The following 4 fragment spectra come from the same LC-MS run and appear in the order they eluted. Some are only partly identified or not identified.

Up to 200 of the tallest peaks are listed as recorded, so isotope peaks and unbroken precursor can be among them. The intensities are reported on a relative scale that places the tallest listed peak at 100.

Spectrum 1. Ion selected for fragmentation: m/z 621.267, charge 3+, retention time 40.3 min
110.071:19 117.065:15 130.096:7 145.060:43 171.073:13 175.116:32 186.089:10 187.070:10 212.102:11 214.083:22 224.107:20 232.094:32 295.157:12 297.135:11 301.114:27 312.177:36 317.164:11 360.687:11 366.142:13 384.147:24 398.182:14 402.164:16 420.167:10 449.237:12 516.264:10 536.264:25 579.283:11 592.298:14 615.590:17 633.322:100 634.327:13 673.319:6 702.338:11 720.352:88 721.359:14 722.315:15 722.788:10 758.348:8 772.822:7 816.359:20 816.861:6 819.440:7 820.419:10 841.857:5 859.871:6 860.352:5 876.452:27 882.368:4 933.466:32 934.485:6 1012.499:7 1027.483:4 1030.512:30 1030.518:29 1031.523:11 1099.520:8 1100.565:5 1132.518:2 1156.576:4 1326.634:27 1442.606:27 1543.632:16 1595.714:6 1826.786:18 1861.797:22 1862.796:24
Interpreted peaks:
175.12	y1 +R
312.18	y2 +H
449.24	y3 +H
536.26	y4 +S
633.32	y5 +P
317.16	y5++
720.35	y6 +S
360.69	y6++
876.45	y8 +GV
933.47	y9 +G
1030.52	y10 +P
1442.61	y14
145.06	b2 +SG
232.09	b3 +S
420.17	b5 +ST
295.16	y2-NH3
702.34	y6-H2O
1012.50	y10-H2O
1099.52	y11-H3PO4
214.08	b3-H2O
301.11	b4-H2O
402.16	b5-H2O
117.07	a2
615.59	precursor-NH3+++
212.10	PGG internal
110.07	Imm-H
634.33	y5 isotope
721.36	y6 isotope
1031.52	y10 isotope
Suggested sequence: SGSSTGSTS(+79.97)PGGVSPSHHR (0.75); alternatively SGSSTGS(+79.97)TSPGGVSPSHHR (0.05); alternatively SGSS(+79.97)TGSTSPGGVSPSHHR (0.05)

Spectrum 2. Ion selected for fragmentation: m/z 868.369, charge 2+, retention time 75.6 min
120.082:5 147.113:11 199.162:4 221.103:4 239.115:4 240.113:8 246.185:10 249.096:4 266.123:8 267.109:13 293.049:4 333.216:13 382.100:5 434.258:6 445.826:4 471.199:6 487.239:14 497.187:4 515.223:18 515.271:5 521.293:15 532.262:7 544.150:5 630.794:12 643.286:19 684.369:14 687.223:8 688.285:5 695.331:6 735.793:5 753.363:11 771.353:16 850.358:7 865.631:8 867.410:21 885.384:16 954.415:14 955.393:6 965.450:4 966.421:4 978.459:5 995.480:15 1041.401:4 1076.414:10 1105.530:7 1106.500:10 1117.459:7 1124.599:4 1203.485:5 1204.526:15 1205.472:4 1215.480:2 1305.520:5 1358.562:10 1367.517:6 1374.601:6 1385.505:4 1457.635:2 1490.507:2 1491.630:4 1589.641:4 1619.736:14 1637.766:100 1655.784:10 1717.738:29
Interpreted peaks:
147.11	y1 +K
246.19	y2 +V
333.22	y3 +S
434.26	y4 +T
521.29	y5 +S
684.37	y6 +Y
1358.56	y11
515.22	b4
643.29	b5 +Q
771.35	b6 +Q
885.38	b7 +N
1589.64	b13
995.48	y9-H3PO4
1076.41	y9-NH3
1203.49	y10-H2O
630.79	y11-H3PO4++
695.33	y12-H3PO4++
735.79	y12-NH3++
954.42	b8-H3PO4
1117.46	b9-H3PO4
1204.53	b10-H3PO4
1385.51	b11-H2O
1491.63	b13-H3PO4
120.08	Imm-F
Suggested sequence: FTEHQQNS(+79.97)YSTSVK (0.98)

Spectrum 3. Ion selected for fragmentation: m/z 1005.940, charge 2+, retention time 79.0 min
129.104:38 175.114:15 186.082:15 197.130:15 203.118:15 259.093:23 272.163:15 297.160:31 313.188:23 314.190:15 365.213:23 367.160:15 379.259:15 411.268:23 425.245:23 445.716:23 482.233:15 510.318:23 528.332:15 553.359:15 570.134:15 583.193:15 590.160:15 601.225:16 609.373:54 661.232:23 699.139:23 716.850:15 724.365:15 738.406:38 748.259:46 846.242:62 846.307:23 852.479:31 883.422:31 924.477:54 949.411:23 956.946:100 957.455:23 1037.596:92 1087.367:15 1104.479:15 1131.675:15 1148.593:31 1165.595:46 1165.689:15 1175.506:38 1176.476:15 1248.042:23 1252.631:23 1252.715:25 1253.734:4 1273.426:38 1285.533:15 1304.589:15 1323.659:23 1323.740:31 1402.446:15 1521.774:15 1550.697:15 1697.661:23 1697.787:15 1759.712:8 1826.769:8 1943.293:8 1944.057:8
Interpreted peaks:
846.24	y7
1087.37	y9 +LQ
1273.43	y10 +W
1697.66	y14
186.08	b2 +NA
609.37	b6
738.41	b7 +E
924.48	b8 +W
1037.60	b9 +L
259.09	y2-H2O
661.23	y6-H2O
748.26	y7-H3PO4
1175.51	y10-H3PO4
297.16	b3-NH3
1148.59	b10-NH3
1521.77	b14-H3PO4
883.42	b16-H3PO4++
956.95	precursor-H3PO4++
957.46	precursor-H3PO4++ isotope
Suggested sequence: NAKPVVEWLQS(+79.97)AESDEE (0.65); alternatively NAKPVVEWLQSAES(+79.97)DEE (0.35)

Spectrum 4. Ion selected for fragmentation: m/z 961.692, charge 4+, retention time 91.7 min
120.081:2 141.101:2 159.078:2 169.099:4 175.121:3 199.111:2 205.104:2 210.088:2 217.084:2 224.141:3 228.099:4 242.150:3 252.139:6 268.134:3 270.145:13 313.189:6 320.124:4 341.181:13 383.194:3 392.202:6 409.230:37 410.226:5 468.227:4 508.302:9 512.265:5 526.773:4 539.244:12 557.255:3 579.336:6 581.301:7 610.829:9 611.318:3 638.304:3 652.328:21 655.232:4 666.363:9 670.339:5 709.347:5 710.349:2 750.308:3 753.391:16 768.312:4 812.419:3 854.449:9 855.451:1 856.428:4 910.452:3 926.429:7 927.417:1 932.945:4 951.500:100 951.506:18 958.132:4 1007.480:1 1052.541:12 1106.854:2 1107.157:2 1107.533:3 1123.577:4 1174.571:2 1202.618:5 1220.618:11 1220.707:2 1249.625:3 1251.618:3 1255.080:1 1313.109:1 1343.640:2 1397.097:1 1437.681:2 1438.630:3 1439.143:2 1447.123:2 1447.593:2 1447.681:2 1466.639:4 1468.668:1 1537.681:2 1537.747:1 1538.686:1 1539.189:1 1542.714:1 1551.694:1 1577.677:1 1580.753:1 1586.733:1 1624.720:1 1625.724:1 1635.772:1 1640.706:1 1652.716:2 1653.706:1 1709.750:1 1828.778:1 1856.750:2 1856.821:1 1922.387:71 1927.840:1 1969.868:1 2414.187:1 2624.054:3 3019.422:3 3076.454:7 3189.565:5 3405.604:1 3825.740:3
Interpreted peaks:
175.12	y1 +R
409.23	y3 +PH
508.30	y4 +V
579.34	y5 +A
666.36	y6 +S
753.39	y7 +S
854.45	y8 +T
951.50	y9 +P
1052.54	y10 +T
526.77	y10++
1123.58	y11 +A
1220.62	y12 +P
610.83	y12++
1437.68	y14 +GC(+57.02)
910.45	y18++
2414.19	y23
1343.64	y27++
958.13	y29+++ +DA
3019.42	y30 +F
3076.45	y31 +G
3189.57	y32 +L
1106.85	y33+++ +E
3405.60	y34 +S
159.08	b2 +AS
655.23	b6
768.31	b7 +L
1447.12	b29++
392.20	y3-NH3
1202.62	y12-H2O
1586.73	y32-NH3++
228.10	b3-H3PO4
341.18	b4-H3PO4
557.26	b6-H3PO4
670.34	b7-H3PO4
750.31	b7-H2O
1438.63	b29-NH3++
1537.68	b31-NH3++
1624.72	b33-NH3++
1709.75	b35-NH3++
141.10	PA-CO internal
169.10	PA internal
217.08	SE internal
270.15	PAT internal
320.12	GFD internal
383.19	PVAD internal
120.08	Imm-F
855.45	y8 isotope
1439.14	b29-NH3++ isotope
Suggested sequence: ASS(+79.97)LSELGFDAGGASSGFFRPVADGC(+57.02)PATPTSSAVPHR (0.70); alternatively ASSLS(+79.97)ELGFDAGGASSGFFRPVADGC(+57.02)PATPTSSAVPHR (0.15); alternatively AS(+79.97)SLSELGFDAGGASSGFFRPVADGC(+57.02)PATPTSSAVPHR (0.10)

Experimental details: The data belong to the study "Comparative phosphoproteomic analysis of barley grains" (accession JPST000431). Conditions of this sample: organism: Hordeum vulgare; material: seed embryo; extract: phosphopeptide enrichment (HAMMOC). Digestion protease: trypsin. The spectra were recorded on TripleTOF 5600.